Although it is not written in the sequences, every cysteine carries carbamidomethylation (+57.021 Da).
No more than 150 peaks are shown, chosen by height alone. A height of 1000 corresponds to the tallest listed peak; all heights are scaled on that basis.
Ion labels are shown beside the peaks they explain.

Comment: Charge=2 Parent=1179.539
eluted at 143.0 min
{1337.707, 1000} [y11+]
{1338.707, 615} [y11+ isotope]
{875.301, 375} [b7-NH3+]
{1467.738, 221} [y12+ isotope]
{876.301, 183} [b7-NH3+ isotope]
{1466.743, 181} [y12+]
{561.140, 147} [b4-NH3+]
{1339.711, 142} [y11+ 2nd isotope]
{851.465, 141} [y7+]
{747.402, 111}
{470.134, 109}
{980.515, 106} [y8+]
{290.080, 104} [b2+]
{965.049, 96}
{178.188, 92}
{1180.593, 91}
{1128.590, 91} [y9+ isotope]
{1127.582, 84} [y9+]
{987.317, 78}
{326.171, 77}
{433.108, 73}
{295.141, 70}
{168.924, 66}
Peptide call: ECCQSNLEPLFEGYIETLR
Assignment confidence: 0.25
Measured neutral mass: 2357.063 Da

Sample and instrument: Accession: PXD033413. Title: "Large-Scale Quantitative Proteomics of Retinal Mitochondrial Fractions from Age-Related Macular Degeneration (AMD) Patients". Material from Homo sapiens was analysed. Proteins were cut into peptides with trypsin. Analysis was carried out on Orbitrap Fusion Lumos.